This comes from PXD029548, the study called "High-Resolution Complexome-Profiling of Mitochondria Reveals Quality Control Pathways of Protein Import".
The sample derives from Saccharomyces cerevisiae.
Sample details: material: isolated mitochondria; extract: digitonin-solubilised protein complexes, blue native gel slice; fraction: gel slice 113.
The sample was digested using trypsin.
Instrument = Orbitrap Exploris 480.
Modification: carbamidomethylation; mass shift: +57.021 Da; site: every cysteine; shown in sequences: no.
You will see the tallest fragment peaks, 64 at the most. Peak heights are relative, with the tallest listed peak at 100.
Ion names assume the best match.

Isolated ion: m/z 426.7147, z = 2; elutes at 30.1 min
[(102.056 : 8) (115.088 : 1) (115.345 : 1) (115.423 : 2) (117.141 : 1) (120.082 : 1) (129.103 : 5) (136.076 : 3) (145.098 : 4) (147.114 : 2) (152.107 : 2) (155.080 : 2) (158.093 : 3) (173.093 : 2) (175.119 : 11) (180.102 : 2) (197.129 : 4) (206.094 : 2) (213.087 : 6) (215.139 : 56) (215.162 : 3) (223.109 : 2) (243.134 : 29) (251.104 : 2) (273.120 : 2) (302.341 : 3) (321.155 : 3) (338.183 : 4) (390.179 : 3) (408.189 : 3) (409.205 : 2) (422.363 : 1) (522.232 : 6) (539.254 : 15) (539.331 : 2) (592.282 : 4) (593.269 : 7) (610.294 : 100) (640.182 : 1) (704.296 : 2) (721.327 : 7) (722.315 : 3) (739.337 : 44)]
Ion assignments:
y1+ 175.119
y2+ 338.183
y4+ 539.254
y5+ 610.294
y6+ 739.337
b2+ 243.134
y1-NH3+ 158.093
y2-NH3+ 321.155
y3-NH3+ 408.189
y4-NH3+ 522.232
y5-H2O+ 592.282
y5-NH3+ 593.269
y6-H2O+ 721.327
y6-NH3+ 722.315
a2+ 215.139
internal-SY-CO 223.109
internal-SY 251.104
internal-ANS 273.120
immonium E 102.056
immonium Y 136.076
Proposed peptides:
#1 LEANSYR, firm
PTMs: none; Molecular formula: C36H57N11O13; Mass error: +1.3 ppm; Share of listed intensity explained: 86%; Bond coverage: 5 of 6; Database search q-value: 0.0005; Source protein: Exoribonuclease II, mitochondrial (DSS1, P39112); Location: 393-399; Species: Saccharomyces cerevisiae; Observed mass: 851.415 Da